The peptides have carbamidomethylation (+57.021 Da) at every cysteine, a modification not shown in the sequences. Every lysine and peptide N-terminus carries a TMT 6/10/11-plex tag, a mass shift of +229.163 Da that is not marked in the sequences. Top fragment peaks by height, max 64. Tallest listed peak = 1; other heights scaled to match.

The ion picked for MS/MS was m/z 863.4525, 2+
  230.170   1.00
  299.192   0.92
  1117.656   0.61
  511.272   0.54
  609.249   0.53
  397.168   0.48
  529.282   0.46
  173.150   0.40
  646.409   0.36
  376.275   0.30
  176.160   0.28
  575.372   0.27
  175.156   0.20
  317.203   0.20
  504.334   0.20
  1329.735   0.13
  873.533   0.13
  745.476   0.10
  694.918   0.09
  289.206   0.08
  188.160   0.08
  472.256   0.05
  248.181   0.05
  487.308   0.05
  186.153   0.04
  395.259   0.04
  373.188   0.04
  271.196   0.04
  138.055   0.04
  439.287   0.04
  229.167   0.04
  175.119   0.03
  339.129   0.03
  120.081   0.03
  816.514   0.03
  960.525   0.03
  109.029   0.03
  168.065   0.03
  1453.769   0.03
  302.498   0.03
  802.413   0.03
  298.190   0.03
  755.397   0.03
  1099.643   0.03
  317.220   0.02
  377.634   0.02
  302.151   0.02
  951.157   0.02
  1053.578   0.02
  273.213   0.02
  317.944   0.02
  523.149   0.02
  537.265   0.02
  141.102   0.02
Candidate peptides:
* S[Phospho]PDPFGAVAAQK [confident]
Mods: phosphorylation on S1; Precursor mass error: +0.0 ppm; Explained intensity: 58%; Protein: TSC22 domain family protein 4 (TSC22D4, Q9Y3Q8); Protein's organism: Homo sapiens; Observed mass: 1724.890 Da
Explained peaks:
* 120.081 = imm F
* 230.170 = intact tag
* 302.151 = internal-PFG
* 373.188 = internal-PFGA
* 376.275 = y1
* 397.168 = b1
* 472.256 = internal-PFGAV
* 487.308 = y2-NH3
* 504.334 = y2
* 511.272 = b3-H3PO4
* 575.372 = y3
* 609.249 = b3
* 646.409 = y4
* 745.476 = y5
* 755.397 = b5-H3PO4
* 816.514 = y6
* 873.533 = y7
* 1117.656 = y9
* 1329.735 = y11

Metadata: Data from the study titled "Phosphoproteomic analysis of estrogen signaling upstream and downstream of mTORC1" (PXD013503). Organism: Homo sapiens. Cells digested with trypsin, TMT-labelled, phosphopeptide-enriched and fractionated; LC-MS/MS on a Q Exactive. Sample details: strain: MCF-7; material: cells; mixed conditions: estrogen; estrogen plus rapamycin. Measured on Q Exactive.